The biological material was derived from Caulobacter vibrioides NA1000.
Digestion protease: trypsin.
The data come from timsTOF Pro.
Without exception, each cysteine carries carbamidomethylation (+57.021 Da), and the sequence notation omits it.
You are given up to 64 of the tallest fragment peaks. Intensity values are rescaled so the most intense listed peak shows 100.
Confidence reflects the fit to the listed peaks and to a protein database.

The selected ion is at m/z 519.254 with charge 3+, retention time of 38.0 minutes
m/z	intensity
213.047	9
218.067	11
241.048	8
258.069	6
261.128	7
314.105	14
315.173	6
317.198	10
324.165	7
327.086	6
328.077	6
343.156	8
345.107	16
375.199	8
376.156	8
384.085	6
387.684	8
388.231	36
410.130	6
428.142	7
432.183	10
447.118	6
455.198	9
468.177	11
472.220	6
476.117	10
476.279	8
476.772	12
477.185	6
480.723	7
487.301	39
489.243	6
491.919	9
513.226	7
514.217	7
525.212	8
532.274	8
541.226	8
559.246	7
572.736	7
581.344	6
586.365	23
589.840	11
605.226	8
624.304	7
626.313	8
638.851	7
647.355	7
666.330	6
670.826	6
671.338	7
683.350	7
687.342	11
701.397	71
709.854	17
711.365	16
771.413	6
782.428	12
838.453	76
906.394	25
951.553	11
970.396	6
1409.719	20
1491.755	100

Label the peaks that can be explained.
317.20 [y3 +AAR], 388.23 [y4 +A], 487.30 [y5 +V], 586.37 [y6 +V], 701.40 [y7 +D], 838.45 [y8 +H], 951.55 [y9 +L], 476.28 [y9++], 589.84 [y11++ +NL], 647.36 [y12++ +D], 605.23 [b5], 970.40 [b8 +LHD], 428.14 [b4-CH4SO], 541.23 [b5-CH4SO], 906.39 [b8-CH4SO], 477.19 [b8-NH3++], 345.11 [int(DDN)]

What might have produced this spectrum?
M(+15.99)DDNLLHDVVAAAR
Conf.: 99%
Also possible: -

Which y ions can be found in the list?
y3, y4, y5, y6, y7, y8, y9, y11 and y12.

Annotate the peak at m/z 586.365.
For m/z 586.365, the assignment is y6: the last 6 residues (VVAAAR), charge 1+.

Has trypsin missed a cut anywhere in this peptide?
Zero.

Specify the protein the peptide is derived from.
Zn-dependent protease family protein (CCNA_00311, A0A0H3C495), residues 1 to 14.